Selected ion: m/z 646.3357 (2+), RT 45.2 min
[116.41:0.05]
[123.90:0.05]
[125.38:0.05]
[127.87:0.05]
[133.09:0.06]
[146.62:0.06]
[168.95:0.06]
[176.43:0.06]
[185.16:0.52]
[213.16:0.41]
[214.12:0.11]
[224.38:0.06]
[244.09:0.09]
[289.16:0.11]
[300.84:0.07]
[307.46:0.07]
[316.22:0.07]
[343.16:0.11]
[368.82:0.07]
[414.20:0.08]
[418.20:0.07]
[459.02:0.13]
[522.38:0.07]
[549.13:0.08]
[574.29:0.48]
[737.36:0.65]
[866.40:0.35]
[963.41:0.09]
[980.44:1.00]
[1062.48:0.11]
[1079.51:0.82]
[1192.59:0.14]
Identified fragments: {"980.44": "y9", "1079.51": "y10", "737.36": "y7", "185.16": "a2", "574.29": "y6", "213.16": "b2", "866.40": "y8", "1192.59": "y11", "343.16": "VNE internal", "214.12": "VN internal", "1062.48": "y10-NH3", "289.16": "y3", "244.09": "NE internal", "963.41": "y9-NH3", "418.20": "y4"}
Best hit: VLVNEYGVEGGR [0.99]
Calculated mass: 1290.6568 Da
Measured neutral mass: 1290.657 Da
Peptide ends: one end was not made by the enzyme
Order taken from the database: G7-V8, G10-R12

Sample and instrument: Digestion enzyme: trypsin.